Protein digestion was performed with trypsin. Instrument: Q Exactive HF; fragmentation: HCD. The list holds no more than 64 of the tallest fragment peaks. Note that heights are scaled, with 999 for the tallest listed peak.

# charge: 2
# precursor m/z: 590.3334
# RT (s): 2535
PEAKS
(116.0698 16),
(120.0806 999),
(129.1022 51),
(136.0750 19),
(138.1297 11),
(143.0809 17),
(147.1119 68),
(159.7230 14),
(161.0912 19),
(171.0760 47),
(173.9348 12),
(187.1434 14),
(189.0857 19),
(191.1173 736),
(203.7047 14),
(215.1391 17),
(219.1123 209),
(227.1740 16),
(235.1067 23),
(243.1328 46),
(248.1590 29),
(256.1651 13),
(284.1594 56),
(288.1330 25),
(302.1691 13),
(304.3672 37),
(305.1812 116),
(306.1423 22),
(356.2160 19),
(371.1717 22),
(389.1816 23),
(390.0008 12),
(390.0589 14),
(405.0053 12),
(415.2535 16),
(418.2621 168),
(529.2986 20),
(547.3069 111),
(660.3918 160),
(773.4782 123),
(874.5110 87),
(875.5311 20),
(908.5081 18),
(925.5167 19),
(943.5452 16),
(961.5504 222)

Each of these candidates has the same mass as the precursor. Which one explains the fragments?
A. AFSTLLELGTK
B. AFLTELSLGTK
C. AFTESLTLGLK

Result: A, AFSTLLELGTK. The b and y ions that match come to 11 for A, 6 for B and 3 for C.

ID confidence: 99%
Labelled peaks: y1 (147.1119); y2 (248.1590); y3 (305.1812); y4 (418.2621); y5 (547.3069); y6 (660.3918); y7 (773.4782); y8 (874.5110); y9 (961.5504); b2 (219.1123); b3 (306.1423); y1-H2O (129.1022); y5-H2O (529.2986); y9-H2O (943.5452); b3-H2O (288.1330); b4-H2O (389.1816); a2 (191.1173); ST-CO internal (161.0912); ST-H2O internal (171.0760); TL-CO internal (187.1434); ST internal (189.0857); TL internal (215.1391); LL internal (227.1740); FS internal (235.1067); LE internal (243.1328); STL-H2O internal (284.1594); STL internal (302.1691); LLE internal (356.2160); STLL internal (415.2535); imm F (120.0806)